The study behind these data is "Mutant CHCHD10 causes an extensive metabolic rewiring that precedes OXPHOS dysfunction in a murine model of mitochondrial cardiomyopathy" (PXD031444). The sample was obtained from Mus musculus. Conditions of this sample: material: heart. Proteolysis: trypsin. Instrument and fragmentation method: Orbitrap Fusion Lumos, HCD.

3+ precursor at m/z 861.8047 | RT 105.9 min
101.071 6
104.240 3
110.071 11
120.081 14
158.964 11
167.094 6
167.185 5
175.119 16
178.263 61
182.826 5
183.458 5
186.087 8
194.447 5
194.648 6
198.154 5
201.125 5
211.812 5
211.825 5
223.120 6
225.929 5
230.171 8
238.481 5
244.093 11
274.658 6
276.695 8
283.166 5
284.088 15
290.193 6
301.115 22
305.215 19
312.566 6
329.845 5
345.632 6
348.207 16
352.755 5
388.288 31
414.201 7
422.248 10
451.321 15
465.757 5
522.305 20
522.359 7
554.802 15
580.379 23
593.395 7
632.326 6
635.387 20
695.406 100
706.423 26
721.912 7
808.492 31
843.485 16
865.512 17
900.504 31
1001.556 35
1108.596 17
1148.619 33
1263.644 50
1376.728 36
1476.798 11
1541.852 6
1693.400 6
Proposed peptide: K[TMTpro]FDLGQDVIDFTGHALALYR (very strong)
Modifications: a TMTpro tag on K1 | Calculated monoisotopic mass: 2582.3818 Da | Intensity explained: 67% | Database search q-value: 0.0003 | Protein: Rab GDP dissociation inhibitor alpha (Gdi1, P50396) | Residues: 174-193 | Protein's organism: Mus musculus | Neutral mass: 2582.392 Da | Order not fixed by the main ion series: K1-F2, Q6-D7, A17-Y19
Annotation: 175.119 is y1, 522.305 is y4, 635.387 is y5, 706.423 is y6, 843.485 is y7, 422.248 is y7^2, 900.504 is y8, 1001.556 is y9, 1148.619 is y10, 1263.644 is y11, 632.326 is y11^2, 1376.728 is y12, 580.379 is b2, 695.406 is b3, 348.207 is b3^2, 808.492 is b4, 865.512 is b5, 1108.596 is b7, 554.802 is b7^2, 186.087 is int. GQ, 244.093 is int. QD, 301.115 is int. GQD, 414.201 is int. DLGQ, 101.071 is immonium Q, 110.071 is immonium H, 120.081 is immonium F, 305.215 is tag ion